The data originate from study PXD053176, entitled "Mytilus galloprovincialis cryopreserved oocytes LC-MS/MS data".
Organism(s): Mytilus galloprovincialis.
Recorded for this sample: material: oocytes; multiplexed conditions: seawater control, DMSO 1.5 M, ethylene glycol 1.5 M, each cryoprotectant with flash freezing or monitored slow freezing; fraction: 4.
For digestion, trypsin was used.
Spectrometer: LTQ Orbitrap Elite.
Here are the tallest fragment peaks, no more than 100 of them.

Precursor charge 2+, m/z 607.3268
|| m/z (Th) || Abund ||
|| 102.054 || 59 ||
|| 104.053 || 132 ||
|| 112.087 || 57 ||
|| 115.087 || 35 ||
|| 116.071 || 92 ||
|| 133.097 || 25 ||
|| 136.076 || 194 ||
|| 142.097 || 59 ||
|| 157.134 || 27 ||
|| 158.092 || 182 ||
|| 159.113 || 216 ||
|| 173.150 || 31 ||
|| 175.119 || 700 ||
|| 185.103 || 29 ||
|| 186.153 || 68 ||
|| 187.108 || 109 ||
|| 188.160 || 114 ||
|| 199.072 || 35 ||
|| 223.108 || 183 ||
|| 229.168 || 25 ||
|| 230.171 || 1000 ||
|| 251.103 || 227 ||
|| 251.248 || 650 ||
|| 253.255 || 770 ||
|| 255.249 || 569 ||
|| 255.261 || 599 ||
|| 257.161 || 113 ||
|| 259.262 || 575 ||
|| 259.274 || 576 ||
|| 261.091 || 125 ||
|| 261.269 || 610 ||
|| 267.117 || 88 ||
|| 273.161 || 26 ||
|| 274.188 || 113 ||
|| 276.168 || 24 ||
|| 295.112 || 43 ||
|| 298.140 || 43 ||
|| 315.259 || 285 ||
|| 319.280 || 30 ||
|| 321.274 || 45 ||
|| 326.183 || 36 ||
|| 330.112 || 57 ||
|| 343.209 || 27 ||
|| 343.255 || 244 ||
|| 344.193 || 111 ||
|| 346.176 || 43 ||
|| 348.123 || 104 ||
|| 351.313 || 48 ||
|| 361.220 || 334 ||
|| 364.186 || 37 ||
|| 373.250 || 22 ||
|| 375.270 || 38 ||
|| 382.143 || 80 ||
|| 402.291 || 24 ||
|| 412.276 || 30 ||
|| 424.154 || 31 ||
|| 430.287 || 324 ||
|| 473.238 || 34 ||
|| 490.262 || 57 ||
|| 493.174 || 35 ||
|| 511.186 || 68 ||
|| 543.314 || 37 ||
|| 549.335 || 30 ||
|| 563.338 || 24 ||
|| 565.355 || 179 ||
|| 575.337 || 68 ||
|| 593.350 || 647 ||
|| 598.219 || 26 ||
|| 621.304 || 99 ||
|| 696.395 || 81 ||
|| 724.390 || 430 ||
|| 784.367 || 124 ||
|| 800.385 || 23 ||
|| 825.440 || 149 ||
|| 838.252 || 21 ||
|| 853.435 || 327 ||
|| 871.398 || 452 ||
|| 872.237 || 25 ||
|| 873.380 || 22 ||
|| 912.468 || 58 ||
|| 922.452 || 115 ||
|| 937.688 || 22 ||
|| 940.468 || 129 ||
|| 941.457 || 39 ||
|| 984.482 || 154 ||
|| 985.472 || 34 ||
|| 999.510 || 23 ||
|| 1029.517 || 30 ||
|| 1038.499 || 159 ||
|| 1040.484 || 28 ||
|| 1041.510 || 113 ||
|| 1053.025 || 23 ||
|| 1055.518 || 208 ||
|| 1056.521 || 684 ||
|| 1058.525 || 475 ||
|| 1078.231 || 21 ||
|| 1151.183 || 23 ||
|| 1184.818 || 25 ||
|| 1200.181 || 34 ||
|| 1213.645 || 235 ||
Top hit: [TMT6plex]-ISYMESVR (confident, 99%)
Mods: a TMT 6/10/11-plex tag on the N-terminus | Elemental formula: C50[13C]4H89N12[15N]O16S | Error: +1.2 ppm | Matched intensity: 46% | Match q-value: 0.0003 | Stretches of unproven order: none
Fragment matches: 102.054 [immonium E] | 104.053 [immonium M] | 112.087 [immonium R-NH3] | 136.076 [immonium Y] | 158.092 [y1-NH3] | 175.119 [y1] | 230.171 [whole tag] | 257.161 [y2-NH3] | 274.188 [y2] | 315.259 [a1] | 330.112 [internal-MES-H2O] | 343.209 [y3-H2O] | 343.255 [b1] | 344.193 [y3-NH3] | 348.123 [internal-MES] | 361.220 [y3] | 382.143 [internal-SYM] | 402.291 [a2] | 412.276 [b2-H2O] | 424.154 [internal-YME] | 430.287 [b2] | 473.238 [y4-NH3] | 490.262 [y4] | 511.186 [internal-SYME] | 565.355 [a3] | 575.337 [b3-H2O] | 593.350 [b3] | 621.304 [y5] | 696.395 [a4] | 724.390 [b4] | 784.367 [y6] | 825.440 [a5] | 853.435 [b5] | 871.398 [y7] | 912.468 [a6] | 922.452 [b6-H2O] | 940.468 [b6] | 1213.645 [precursor]